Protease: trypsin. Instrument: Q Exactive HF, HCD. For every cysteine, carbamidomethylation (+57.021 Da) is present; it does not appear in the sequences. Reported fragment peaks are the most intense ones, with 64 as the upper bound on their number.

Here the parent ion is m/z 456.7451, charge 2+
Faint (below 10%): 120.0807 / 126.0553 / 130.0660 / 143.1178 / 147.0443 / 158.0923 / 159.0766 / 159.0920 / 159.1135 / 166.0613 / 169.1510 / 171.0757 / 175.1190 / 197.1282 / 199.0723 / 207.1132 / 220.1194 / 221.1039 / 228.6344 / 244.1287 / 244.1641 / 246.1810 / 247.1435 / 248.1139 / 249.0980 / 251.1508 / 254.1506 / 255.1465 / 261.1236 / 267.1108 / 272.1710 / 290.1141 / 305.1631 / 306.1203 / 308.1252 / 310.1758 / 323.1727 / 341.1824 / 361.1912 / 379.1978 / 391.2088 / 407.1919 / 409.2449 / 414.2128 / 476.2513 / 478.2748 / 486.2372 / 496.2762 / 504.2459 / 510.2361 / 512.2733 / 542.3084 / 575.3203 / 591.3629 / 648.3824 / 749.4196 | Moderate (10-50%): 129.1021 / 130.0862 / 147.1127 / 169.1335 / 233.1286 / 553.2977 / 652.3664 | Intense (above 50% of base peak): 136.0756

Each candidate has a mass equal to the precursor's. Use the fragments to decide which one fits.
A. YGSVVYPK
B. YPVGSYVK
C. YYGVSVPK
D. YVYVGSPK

Best fit: B
Per candidate, the matched b and y ions number 5 for A, 9 for B, 3 for C and 3 for D.

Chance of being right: 99%
Labelled peaks: y1-H2O (129.1021), y1-NH3 (130.0862), imm. Y (136.0756), y1 (147.1127), int. PV-CO (169.1335), int. PV (197.1282), a2 (233.1286), int. VGS (244.1287), y2 (246.1810), int. PVG (254.1506), b2 (261.1236), int. GSY-H2O (290.1141), int. GSY (308.1252), int. PVGS (341.1824), int. VGSY (407.1919), y3 (409.2449), a5 (476.2513), b5-H2O (486.2372), y4 (496.2762), b5 (504.2459), y5 (553.2977), y6 (652.3664), y7 (749.4196)